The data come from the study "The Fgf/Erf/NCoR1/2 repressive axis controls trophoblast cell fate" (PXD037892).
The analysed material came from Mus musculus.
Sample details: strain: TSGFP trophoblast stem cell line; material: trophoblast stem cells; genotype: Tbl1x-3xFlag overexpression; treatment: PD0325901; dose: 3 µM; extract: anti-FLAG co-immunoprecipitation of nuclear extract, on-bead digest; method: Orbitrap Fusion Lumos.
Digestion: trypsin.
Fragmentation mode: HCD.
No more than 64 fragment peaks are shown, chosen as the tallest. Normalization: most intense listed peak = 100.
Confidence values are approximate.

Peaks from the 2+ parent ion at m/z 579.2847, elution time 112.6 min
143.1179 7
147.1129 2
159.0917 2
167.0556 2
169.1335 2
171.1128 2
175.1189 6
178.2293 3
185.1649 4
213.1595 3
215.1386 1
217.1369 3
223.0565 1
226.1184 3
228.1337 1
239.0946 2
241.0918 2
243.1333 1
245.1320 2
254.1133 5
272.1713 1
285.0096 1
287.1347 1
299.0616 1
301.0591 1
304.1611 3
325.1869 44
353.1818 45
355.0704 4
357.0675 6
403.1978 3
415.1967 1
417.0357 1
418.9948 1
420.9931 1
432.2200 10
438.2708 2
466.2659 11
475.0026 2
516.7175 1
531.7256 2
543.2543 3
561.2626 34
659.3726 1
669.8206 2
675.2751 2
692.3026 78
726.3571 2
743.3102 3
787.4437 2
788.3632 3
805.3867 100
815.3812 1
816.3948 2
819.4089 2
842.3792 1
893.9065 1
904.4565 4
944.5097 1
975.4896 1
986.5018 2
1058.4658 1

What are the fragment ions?
175.1189 = y1, 304.1611 = y2, 432.2200 = y3, 561.2626 = y4, 692.3026 = y5, 805.3867 = y6, 403.1978 = y6++, 904.4565 = y7, 975.4896 = y8, 254.1133 = b3, 353.1818 = b4, 466.2659 = b5, 287.1347 = y2-NH3, 415.1967 = y3-NH3, 543.2543 = y4-H2O, 675.2751 = y5-NH3, 788.3632 = y6-NH3, 226.1184 = a3, 325.1869 = a4, 438.2708 = a5, 143.1179 = AV-CO internal, 171.1128 = AV internal, 185.1649 = VL-CO internal, 213.1595 = VL internal, 217.1369 = LM-CO internal, 245.1320 = LM internal

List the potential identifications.
1. [-17.0265]-QAAVLMEQER | 0.99

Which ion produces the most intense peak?
At m/z 805.3867 the ion is y6, which denotes the last 6 residues (LMEQER), charge 1+.

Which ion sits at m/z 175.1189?
The annotation at m/z 175.1189 is y1, which stands for the last residue (R), charge 1+.

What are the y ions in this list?
y1, y2, y3, y4, y5, y6, y7 and y8.